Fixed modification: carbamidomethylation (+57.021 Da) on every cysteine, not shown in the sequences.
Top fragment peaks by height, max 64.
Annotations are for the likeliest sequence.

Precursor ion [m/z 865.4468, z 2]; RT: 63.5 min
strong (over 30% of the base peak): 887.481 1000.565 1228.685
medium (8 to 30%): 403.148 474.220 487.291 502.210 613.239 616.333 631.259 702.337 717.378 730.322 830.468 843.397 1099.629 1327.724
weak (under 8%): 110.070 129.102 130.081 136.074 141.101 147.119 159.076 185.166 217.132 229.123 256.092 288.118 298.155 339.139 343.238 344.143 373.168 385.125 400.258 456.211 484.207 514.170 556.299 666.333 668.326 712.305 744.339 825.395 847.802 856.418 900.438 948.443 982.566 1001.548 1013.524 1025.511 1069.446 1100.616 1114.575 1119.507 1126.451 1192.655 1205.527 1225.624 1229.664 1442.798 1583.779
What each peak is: 129.102 (y1-H2O) | 159.076 (b2) | 288.118 (b3) | 343.238 (y3) | 400.258 (y4) | 403.148 (b4) | 474.220 (a5) | 484.207 (b5-H2O) | 487.291 (y5) | 502.210 (b5) | 613.239 (b6-H2O) | 616.333 (y6) | 631.259 (b6) | 702.337 (a7) | 712.305 (b7-H2O) | 717.378 (y7) | 730.322 (b7) | 825.395 (b8-H2O) | 830.468 (y8) | 843.397 (b8) | 887.481 (y9) | 900.438 (b9) | 982.566 (y10-H2O) | 1000.565 (y10) | 1013.524 (b10) | 1099.629 (y11) | 1114.575 (b11) | 1228.685 (y12) | 1327.724 (y13) | 1442.798 (y14) | 1583.779 (b16)
Candidate: TGEDVEVIGLTESGPVK (prob. 99%)
Modifications: none
Chemical formula: C74H124N18O29
Calculated monoisotopic mass: 1728.8782 Da
Error: +0.5 ppm
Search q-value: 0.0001
Measured neutral mass: 1728.879 Da
Residues the ladder does not order: T1-G2, P15-V16

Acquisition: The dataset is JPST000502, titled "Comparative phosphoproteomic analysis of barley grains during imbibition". Sample details: organism: Hordeum vulgare; strain: Golden Promise; material: embryo; extract: phosphopeptide enrichment (HAMMOC, titania). The protease here was trypsin. Measured on TripleTOF 5600.